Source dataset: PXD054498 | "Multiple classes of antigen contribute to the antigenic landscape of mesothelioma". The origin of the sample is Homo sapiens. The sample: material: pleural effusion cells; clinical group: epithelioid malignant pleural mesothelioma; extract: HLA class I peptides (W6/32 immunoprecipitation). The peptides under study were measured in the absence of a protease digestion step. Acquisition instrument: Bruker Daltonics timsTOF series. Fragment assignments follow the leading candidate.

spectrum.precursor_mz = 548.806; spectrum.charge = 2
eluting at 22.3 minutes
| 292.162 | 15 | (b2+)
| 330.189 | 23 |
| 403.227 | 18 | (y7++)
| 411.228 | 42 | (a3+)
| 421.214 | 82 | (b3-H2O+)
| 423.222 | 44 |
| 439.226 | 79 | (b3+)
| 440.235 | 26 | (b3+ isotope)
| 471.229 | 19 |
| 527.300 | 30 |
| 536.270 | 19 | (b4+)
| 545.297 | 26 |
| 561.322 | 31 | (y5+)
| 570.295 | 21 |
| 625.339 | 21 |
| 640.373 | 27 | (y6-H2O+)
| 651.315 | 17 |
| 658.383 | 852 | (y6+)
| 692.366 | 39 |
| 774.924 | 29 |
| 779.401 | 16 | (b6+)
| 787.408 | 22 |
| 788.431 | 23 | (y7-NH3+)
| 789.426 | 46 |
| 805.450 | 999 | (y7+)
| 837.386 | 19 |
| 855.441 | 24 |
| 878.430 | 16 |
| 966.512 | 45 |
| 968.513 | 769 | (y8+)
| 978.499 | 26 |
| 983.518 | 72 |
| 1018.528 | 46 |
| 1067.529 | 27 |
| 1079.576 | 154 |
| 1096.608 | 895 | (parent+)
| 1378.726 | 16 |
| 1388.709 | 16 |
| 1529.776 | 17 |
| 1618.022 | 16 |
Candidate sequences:
  KYFPSRVSI (prob. 99%)
Chemical formula: C52H81N13O13
Theoretical neutral mass: 1095.6077 Da
Matched intensity: 82%
Bonds covered: 5 of 8
Protein match: MOB-like protein phocein (MOB4, Q9Y3A3)
Protein positions: 140-148
Protein's organism: Homo sapiens